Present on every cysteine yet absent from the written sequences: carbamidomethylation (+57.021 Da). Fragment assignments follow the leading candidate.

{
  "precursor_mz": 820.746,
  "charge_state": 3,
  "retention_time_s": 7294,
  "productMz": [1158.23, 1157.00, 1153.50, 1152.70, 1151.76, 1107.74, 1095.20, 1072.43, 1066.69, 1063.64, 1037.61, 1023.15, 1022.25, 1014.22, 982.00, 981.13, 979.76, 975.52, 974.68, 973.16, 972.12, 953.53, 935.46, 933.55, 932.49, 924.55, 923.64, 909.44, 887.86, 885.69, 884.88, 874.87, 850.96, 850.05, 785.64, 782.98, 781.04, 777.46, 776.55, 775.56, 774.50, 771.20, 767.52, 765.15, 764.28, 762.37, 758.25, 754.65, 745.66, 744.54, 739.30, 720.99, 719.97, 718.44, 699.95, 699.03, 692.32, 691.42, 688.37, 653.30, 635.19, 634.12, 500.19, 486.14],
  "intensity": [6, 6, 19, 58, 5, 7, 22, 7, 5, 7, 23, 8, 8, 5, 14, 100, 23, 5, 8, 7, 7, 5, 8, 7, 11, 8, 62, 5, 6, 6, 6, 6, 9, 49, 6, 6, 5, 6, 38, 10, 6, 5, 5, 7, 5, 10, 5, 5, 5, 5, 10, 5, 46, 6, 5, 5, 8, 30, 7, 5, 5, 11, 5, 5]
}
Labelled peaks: 500.19 b(5); 634.12 y(11)++; 688.37 y(6); 691.42 y(12)++; 719.97 y(13)++; 762.37 b(7); 776.55 y(14)++; 850.05 y(15)++; 909.44 b(8); 923.64 y(16)++; 935.46 b(17)++ or y(8)-H2O; 953.53 y(8); 981.13 y(17)++; 1037.61 y(18)++; 1066.69 y(9); 1095.20 y(19)++; 1152.70 y(20)++
Rank 1: GVDDLDFFIGDEAIEK[+8.0142]PTYATK[+8.0142] (prob. 0.99)
Formula: C99[13C]12H166N20[15N]4O38
Bonds covered: 13 of 21
From protein: Actin-related protein 3 (ACTR3, P61158)
Protein's organism: Homo sapiens
Neutral mass: 2459.216 Da
Residues the ladder does not order: G1-V2, E12-A13, E15-K16, P17-K22

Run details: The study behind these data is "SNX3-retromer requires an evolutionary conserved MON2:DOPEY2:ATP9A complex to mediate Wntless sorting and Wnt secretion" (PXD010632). The specimen is from Homo sapiens. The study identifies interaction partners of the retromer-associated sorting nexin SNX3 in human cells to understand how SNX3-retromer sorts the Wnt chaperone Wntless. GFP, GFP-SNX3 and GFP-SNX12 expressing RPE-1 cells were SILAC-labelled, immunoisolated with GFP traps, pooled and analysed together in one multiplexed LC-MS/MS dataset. SILAC-labelled (light/medium/heavy) RPE-1 cells lysed in NP40 buffer; GFP nanotrap immunoisolation; pooled beads eluted in LDS buffer; SDS-PAGE separation; LC-MS/MS on LTQ Orbitrap Velos. The sample: strain: RPE-1; material: cell lysate; extract: GFP nanotrap immunoprecipitation; silac channels: GFP (light), GFP-SNX3 (medium), GFP-SNX12 (heavy). The protein sample was treated with trypsin for digestion. Mass spectrometer LTQ Orbitrap Velos, fragmentation CID. Expect fragment mass errors of up to 0.5 m/z.